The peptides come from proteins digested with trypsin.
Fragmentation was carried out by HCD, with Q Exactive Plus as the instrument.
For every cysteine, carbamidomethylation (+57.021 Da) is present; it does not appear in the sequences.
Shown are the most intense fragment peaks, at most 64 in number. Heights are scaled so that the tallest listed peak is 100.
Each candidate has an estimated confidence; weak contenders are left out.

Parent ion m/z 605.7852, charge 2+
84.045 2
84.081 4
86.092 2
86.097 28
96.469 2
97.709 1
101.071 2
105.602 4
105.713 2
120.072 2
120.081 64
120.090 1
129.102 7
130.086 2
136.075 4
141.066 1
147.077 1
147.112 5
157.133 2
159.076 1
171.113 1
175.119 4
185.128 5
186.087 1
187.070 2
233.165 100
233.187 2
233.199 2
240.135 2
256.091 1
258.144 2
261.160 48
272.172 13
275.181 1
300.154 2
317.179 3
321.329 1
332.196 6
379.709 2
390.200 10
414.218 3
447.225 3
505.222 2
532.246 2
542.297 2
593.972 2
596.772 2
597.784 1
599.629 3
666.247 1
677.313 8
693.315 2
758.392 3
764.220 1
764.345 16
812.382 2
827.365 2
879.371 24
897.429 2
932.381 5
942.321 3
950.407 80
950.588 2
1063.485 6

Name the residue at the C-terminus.
It is lysine (K).

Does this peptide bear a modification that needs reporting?
Nope.

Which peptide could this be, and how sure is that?
FLADSATDGGEK
Estimated probability: 0.99

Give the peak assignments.
84.05 immonium E-H2O
84.08 immonium K-NH3
86.10 immonium L/I
120.08 immonium F
129.10 y1-H2O
130.09 y1-NH3
141.07 int(SA-H2O)
147.11 y1
157.13 int(LA-CO)
159.08 int(SA)
185.13 int(LA)
187.07 int(AD)
233.17 a2
258.14 y2-H2O
261.16 b2
300.15 int(LAD)
332.20 b3
390.20 y4
447.23 b4
505.22 y5
532.25 y11(2+)
596.77 parent-H2O(2+)
677.31 y7
764.35 y8
879.37 y9
932.38 y10-H2O
950.41 y10
1063.49 y11

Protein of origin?
Methionine synthase reductase (WBGene00108143, A0A2A6CZH5, Pristionchus pacificus), residues 397 to 408.